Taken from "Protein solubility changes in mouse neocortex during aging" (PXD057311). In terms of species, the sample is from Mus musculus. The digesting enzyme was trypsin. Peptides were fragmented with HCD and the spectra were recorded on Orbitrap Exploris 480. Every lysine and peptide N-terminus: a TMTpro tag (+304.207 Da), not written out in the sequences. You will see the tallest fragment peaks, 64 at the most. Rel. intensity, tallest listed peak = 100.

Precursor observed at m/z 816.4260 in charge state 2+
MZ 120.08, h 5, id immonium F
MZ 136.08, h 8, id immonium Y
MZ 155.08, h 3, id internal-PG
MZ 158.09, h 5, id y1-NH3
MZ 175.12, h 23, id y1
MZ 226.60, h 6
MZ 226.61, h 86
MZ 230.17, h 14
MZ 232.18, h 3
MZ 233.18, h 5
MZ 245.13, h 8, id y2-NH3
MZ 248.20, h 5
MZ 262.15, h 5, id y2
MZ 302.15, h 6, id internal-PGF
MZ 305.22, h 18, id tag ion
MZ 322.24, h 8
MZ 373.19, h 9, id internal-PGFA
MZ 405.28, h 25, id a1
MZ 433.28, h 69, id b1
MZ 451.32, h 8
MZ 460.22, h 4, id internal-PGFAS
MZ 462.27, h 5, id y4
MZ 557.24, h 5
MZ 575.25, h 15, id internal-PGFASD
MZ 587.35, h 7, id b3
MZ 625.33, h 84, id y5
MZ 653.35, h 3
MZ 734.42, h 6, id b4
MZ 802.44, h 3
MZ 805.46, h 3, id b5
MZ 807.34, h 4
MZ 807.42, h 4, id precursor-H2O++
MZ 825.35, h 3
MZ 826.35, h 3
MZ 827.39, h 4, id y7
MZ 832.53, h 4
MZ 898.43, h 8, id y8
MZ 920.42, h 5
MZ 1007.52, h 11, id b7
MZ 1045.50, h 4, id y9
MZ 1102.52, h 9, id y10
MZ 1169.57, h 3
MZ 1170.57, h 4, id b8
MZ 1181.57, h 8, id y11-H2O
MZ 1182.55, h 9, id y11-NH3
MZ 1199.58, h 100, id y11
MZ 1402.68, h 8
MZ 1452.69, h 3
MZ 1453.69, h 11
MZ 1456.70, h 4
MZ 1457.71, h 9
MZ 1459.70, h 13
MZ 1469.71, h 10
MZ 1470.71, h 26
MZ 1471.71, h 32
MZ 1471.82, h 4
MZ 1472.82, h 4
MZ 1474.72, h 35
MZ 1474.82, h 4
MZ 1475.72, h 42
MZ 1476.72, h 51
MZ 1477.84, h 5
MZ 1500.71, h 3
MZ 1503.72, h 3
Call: QPGFASDYSISR
Match confidence: secure, 99%
Lower-ranked matches: -
PTMs: only the fixed ones
Molecular formula: C66[13C]7H111N17[15N]2O23
Precursor mass error: +6.0 ppm
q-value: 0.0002
Observed mass: 1630.837 Da
Residues the ladder does not order: S6-D7, S9-I10